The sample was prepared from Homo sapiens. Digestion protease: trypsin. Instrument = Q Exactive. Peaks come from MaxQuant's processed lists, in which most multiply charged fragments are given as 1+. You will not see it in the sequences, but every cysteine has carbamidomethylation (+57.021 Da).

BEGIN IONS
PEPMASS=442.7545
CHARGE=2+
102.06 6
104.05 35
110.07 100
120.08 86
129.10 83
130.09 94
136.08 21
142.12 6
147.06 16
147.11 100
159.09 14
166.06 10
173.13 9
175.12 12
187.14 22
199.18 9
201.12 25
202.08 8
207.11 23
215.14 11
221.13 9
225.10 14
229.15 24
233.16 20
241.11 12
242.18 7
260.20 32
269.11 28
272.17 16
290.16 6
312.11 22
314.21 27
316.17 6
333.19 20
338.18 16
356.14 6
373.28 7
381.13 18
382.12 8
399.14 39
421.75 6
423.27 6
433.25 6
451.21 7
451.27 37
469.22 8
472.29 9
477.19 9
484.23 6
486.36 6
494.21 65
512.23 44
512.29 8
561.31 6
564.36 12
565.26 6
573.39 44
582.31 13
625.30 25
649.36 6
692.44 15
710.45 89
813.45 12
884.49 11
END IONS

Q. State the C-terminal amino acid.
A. The residue is lysine (K).

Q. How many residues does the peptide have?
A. A total of 7 residues.

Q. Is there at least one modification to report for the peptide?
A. Yes, the peptide is modified: carbamylation on the N-terminus.

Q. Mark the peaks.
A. 147.11 (y1), 260.20 (y2), 373.28 (y3), 486.36 (y4), 573.39 (y5), 710.45 (y6), 312.11 (b2), 399.14 (b3), 512.23 (b4), 625.30 (b5), 129.10 (y1-H2O), 130.09 (y1-NH3), 242.18 (y2-H2O), 692.44 (y6-H2O), 381.13 (b3-H2O), 494.21 (b4-H2O), 147.06 (a1), 484.23 (a4), 173.13 (int SL-CO), 201.12 (int SL), 225.10 (int HS), 314.21 (int SLL), 338.18 (int HSL), 451.27 (int HSLL), 104.05 (Imm-M), 110.07 (Imm-H)

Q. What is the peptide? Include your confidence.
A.
1) [Carbamyl]-MHSLLIK 90%

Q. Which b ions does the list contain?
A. b2, b3, b4 and b5.